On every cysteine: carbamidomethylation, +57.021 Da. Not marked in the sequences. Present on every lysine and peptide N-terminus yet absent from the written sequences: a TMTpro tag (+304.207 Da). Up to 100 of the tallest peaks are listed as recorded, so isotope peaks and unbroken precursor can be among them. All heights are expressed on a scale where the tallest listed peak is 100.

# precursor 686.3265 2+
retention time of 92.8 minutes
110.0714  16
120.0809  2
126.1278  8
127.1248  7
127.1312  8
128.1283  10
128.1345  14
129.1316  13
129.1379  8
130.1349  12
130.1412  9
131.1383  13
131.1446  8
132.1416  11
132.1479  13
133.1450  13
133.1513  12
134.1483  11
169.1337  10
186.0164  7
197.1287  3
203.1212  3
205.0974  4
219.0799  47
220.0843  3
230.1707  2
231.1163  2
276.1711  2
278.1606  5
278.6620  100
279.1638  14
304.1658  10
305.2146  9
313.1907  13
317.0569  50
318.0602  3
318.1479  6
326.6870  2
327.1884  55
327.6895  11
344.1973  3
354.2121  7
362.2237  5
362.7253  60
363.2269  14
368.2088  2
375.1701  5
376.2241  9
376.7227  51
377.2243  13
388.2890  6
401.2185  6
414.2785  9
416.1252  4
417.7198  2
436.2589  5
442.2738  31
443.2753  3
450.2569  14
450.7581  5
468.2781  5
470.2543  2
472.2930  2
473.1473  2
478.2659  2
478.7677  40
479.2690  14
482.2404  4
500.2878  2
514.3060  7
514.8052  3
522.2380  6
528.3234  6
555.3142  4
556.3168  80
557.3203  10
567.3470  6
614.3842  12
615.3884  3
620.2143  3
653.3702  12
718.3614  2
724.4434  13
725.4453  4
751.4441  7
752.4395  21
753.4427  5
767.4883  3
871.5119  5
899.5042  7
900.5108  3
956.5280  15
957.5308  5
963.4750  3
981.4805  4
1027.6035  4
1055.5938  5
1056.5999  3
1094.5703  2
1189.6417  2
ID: HNPVFGVMS[Phospho]
Posterior probability: 0.99
Chemical formula: C52[13C]7H92N13[15N]2O18PS
Theoretical neutral mass: 1370.6379 Da
Mass error: +0.4 ppm
Bonds covered: 8 of 8
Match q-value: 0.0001
Precursor neutral mass: 1370.638 Da
Assignments: 556.3168 -> b2, 376.7227 -> b4^2, 317.0569 -> y2, 219.0799 -> y2-98, 478.7677 -> b6^2, 442.2738 -> b1, 752.4395 -> b4, 110.0714 -> imm H, 956.5280 -> b6, 450.2569 -> b5^2, 479.2690 -> b6^2 isotope, 128.1345 -> reporter ion, 724.4434 -> a4, 129.1316 -> reporter ion, 133.1450 -> reporter ion, 132.1479 -> reporter ion, 377.2243 -> b4^2 isotope, 131.1383 -> reporter ion, 653.3702 -> b3, 133.1513 -> reporter ion, 130.1349 -> reporter ion, 132.1416 -> reporter ion, 134.1483 -> reporter ion, 169.1337 -> internal PV-28, 128.1283 -> reporter ion, 557.3203 -> b2 isotope, 304.1658 -> internal VFG, 414.2785 -> a1, 305.2146 -> whole tag, 130.1412 -> reporter ion, 129.1379 -> reporter ion, 127.1312 -> reporter ion, 126.1278 -> reporter ion, 131.1446 -> reporter ion, 127.1248 -> reporter ion, 899.5042 -> b5, 186.0164 -> y1, 401.2185 -> internal PVFG, 528.3234 -> a2, 318.1479 -> y3-98, 522.2380 -> y5-98, 753.4427 -> b4 isotope, 1055.5938 -> b7, 871.5119 -> a5, 450.7581 -> b5^2 isotope, 375.1701 -> y4-98, 957.5308 -> b6 isotope, 205.0974 -> internal FG, 1027.6035 -> a7, 416.1252 -> y3, 725.4453 -> a4 isotope, 197.1287 -> internal PV, 318.0602 -> y2 isotope, 443.2753 -> b1 isotope, 220.0843 -> y2-98 isotope, 900.5108 -> b5 isotope, 203.1212 -> internal VM-28, 620.2143 -> y5, 1056.5999 -> b7 isotope, 344.1973 -> internal PVF, 470.2543 -> b6-17^2, 120.0809 -> imm F, 500.2878 -> internal PVFGV, 473.1473 -> y4, 368.2088 -> b4-17^2, 231.1163 -> internal VM, 718.3614 -> y7-98

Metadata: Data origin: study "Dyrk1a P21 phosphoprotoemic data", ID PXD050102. Derived from Mus musculus. Sample details: material: whole brain; time: postnatal day 21; extract: phosphopeptide immunoaffinity enrichment. The protease here was trypsin. The instrument was Orbitrap Fusion, and the fragmentation method was HCD.